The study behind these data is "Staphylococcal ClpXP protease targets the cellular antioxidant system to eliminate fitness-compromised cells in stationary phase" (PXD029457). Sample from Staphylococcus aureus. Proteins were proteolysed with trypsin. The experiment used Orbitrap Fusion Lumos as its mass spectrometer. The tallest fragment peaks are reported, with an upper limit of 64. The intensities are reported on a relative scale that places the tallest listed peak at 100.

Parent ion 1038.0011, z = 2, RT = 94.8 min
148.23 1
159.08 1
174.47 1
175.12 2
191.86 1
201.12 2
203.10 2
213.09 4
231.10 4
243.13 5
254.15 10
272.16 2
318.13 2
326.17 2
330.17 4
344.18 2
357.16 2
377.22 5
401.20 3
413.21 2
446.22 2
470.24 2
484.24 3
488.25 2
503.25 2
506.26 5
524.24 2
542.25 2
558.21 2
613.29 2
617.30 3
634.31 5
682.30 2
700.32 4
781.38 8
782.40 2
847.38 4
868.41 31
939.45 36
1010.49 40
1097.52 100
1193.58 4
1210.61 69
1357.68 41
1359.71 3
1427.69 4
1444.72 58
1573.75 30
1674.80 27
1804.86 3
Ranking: {"ASLETESFLSAASFQETTR": 0.99}
Formula: C89H139N23O34 | Precursor error: +1.0 ppm | Matched intensity: 94% | Source protein: DNA-directed RNA polymerase subunit beta' (rpoC, P60284) | Residues: 1130-1148 | Organism: Staphylococcus aureus | Residues the ladder does not order: A1-S2
Annotation: 159.08 is b2, 175.12 is y1, 201.12 is SL internal, 203.10 is TT internal, 213.09 is ET-H2O internal, 231.10 is ET internal, 243.13 is LE internal, 254.15 is b3-H2O, 272.16 is b3, 318.13 is TES internal, 326.17 is LET-H2O internal, 330.17 is SLE internal, 344.18 is LET internal, 377.22 is y3, 401.20 is b4, 484.24 is b5-H2O, 488.25 is y4-H2O, 506.26 is y4, 613.29 is b6-H2O, 634.31 is y5, 700.32 is b7-H2O, 781.38 is y6, 847.38 is b8-H2O, 868.41 is y7, 939.45 is y8, 1010.49 is y9, 1097.52 is y10, 1193.58 is y11-NH3, 1210.61 is y11, 1357.68 is y12, 1427.69 is y13-NH3, 1444.72 is y13, 1573.75 is y14, 1674.80 is y15